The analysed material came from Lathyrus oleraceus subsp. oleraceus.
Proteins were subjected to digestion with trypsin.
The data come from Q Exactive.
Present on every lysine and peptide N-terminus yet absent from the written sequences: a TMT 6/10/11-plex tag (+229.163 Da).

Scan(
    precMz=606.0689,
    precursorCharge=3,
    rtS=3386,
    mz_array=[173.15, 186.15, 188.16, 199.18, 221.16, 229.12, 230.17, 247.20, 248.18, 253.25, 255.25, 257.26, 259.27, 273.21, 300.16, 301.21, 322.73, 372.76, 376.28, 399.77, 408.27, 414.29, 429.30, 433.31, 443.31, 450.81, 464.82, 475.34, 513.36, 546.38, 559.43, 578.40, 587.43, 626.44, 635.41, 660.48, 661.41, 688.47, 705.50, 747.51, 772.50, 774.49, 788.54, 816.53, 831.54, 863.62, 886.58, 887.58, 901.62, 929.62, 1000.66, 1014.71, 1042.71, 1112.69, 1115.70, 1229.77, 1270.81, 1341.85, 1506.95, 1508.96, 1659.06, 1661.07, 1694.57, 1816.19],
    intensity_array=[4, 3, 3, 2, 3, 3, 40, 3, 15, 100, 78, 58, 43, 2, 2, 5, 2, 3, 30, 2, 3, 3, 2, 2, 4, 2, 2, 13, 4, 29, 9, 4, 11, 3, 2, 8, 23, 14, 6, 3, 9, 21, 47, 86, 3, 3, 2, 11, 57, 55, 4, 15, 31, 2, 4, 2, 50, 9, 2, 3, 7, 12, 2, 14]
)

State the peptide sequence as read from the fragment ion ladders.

With m/z 606.0689 and charge 3+, the precursor has a neutral mass of 1815.185 Da.

y series, read from the C-terminus, beginning at water plus a proton (19.018):
y1 376.28: +357.26 = K(+229.16)
y2 475.34: +99.06 = V
y3 546.38: +71.04 = A
y4 661.41: +115.03 = D
y5 774.49: +113.08 = L/I
y6 887.58: +113.09 = L/I
y7 1000.66: +113.08 = L/I
y9 1229.77: +229.11 = a mass that would fit Q + T
From the last y ion to the whole peptide (MH+): 586.42 = K(+229.16) with the terminal +229.16

b series (read from the N-terminus; start 1.007, a proton):
b1 587.43: +586.42 = K(+229.16) with the terminal +229.16
b2 688.47: +101.04 = T
b3 816.53: +128.06 = Q
b4 929.62: +113.09 = L/I
b5 1042.71: +113.09 = L/I
b7 1270.81: +228.10 = a mass that would fit D + L/I, or E + V, or M + P, or N + N
b8 1341.85: +71.04 = A
Subtract the last b ion from the whole peptide (MH+, less water): 456.33 = a mass that would fit K(+229.16) + V

KTQLILDAVK is the matched peptide, and its calculated mass is 1815.180 Da. Caveat: nothing in these steps tells L from I.

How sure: very strong, 99%
Identified fragments: [(229.12, "int(LD)"), (230.17, "cleaved tag"), (300.16, "int(LDA)"), (376.28, "y1"), (399.77, "b3-H2O²⁺"), (475.34, "y2"), (546.38, "y3"), (559.43, "a1"), (578.40, "b6²⁺"), (587.43, "b1"), (660.48, "a2"), (661.41, "y4"), (688.47, "b2"), (774.49, "y5"), (788.54, "a3"), (816.53, "b3"), (887.58, "y6"), (901.62, "a4"), (929.62, "b4"), (1000.66, "y7"), (1014.71, "a5"), (1042.71, "b5"), (1229.77, "y9"), (1270.81, "b7"), (1341.85, "b8"), (1816.19, "p")]